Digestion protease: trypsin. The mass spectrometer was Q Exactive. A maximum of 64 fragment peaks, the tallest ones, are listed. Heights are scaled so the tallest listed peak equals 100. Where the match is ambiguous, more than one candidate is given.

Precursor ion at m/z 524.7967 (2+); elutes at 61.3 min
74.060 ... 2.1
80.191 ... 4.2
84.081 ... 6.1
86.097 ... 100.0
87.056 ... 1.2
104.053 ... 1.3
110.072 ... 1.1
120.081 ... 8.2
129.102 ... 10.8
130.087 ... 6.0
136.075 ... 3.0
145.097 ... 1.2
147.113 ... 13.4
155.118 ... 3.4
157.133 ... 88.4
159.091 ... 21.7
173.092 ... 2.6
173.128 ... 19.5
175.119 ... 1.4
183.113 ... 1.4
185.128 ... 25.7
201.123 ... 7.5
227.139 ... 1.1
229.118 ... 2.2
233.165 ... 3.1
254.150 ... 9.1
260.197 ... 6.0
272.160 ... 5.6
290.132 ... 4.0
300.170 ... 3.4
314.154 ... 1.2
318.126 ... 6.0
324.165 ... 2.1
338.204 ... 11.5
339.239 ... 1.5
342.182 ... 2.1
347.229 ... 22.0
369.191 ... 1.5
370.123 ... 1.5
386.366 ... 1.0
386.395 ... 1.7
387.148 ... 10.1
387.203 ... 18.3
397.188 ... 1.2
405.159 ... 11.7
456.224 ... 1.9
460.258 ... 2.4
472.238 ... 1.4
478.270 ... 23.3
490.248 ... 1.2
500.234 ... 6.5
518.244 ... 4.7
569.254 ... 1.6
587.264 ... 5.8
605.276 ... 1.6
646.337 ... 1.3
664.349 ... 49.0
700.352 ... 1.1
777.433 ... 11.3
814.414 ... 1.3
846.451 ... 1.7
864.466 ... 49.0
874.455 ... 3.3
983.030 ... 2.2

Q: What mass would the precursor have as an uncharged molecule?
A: 1047.579 Da, obtained as 2 × (m/z − 1.00728).

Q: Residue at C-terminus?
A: K = lysine.

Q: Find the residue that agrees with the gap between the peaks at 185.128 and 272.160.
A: The spacing of 87.032 matches serine (S), whose residue mass is 87.032.

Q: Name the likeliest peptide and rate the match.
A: ALSIWMSIK
Estimated confidence: 0.99
Other possibilities: none close

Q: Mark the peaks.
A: immonium K-17 (84.08); immonium L/I (86.10); immonium M (104.05); y1-18 (129.10); y1-17 (130.09); y1 (147.11); a2 (157.13); immonium W (159.09); int. LS-28 (173.13); int. LS-18 (183.11); b2 (185.13); int. LS (201.12); b3-18 (254.15); y2 (260.20); b3 (272.16); int. WM-28 (290.13); int. IW (300.17); int. WM (318.13); y5-17^2 (324.17); y3 (347.23); int. SIW-18 (369.19); int. WMS-18 (387.15); int. SIW (387.20); int. WMS (405.16); y4-18 (460.26); y4 (478.27); int. SIWM (518.24); y5-18 (646.34); y5 (664.35); y6 (777.43); y7-18 (846.45); y7 (864.47)

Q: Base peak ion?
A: mz=86.097; ion=immonium L/I; description=the immonium ion of leucine or isoleucine

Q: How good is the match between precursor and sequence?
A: Referenced to the computed m/z of 524.7966, the error is +0.2 ppm.

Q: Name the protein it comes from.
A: Glutamate dehydrogenase (gluD, A0A0B7GUB4, Treponema phagedenis), residues 87 to 95 (not unique: other genes encoding it, 1).

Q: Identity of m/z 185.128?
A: m/z: 185.128 | Ion: b2 | Description: the first 2 residues (AL), charge 1+